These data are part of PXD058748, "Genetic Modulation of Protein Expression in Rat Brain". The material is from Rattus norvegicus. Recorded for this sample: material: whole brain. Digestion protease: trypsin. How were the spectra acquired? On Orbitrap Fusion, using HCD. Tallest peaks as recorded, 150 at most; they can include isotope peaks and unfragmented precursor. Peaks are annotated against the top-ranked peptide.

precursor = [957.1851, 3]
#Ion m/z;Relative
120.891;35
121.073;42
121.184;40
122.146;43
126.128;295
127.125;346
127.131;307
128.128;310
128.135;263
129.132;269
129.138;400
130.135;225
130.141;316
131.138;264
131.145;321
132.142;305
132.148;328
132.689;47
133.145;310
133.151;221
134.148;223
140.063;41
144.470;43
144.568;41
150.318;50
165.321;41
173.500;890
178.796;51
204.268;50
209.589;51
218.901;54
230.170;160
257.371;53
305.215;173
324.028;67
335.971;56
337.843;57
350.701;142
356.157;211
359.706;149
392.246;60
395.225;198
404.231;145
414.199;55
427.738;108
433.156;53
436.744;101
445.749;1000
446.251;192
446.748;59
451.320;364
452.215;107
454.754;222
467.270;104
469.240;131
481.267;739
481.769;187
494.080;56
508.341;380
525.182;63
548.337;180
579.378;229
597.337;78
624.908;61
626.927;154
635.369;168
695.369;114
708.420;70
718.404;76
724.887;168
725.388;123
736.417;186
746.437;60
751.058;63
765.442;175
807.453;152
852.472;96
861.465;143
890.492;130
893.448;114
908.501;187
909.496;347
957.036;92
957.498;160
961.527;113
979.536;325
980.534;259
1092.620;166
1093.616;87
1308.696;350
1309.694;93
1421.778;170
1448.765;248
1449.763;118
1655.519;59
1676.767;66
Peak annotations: 126.128 -> reporter ion, 127.125 -> reporter ion, 127.131 -> reporter ion, 128.128 -> reporter ion, 128.135 -> reporter ion, 129.132 -> reporter ion, 129.138 -> reporter ion, 130.135 -> reporter ion, 130.141 -> reporter ion, 131.138 -> reporter ion, 131.145 -> reporter ion, 132.142 -> reporter ion, 132.148 -> reporter ion, 133.145 -> reporter ion, 133.151 -> reporter ion, 134.148 -> reporter ion, 305.215 -> tag ion, 356.157 -> int(PSGN), 392.246 -> b_1, 451.320 -> y_1, 469.240 -> int(PSGNL), 508.341 -> y_2, 548.337 -> b_3, 579.378 -> y_3, 635.369 -> b_4, 708.420 -> y_4, 718.404 -> b_5-H2O, 724.887 -> y_13++, 725.388 -> y_13++ iso1, 736.417 -> b_5, 765.442 -> y_5, 807.453 -> b_6, 852.472 -> y_6, 890.492 -> b_7-H2O, 908.501 -> b_7, 909.496 -> y_7, 961.527 -> b_8-H2O, 979.536 -> b_8, 980.534 -> b_8 iso1, 1092.620 -> b_9, 1093.616 -> b_9 iso1, 1308.696 -> b_11, 1309.694 -> b_11 iso1, 1421.778 -> b_12, 1448.765 -> y_13, 1449.763 -> y_13 iso1
Sequences that fit:
1. (+304.21)-SGVSTATAITDIPSGNLAGSGEAGK(+304.21) (99%)
Calculated mass: 2868.5326 Da
Precursor mass error: +0.3 ppm
Cleavages seen: 17 of 24
Taxon: Rattus norvegicus
Order not fixed by the main ion series: G2-V3, T10-D11, P13-A18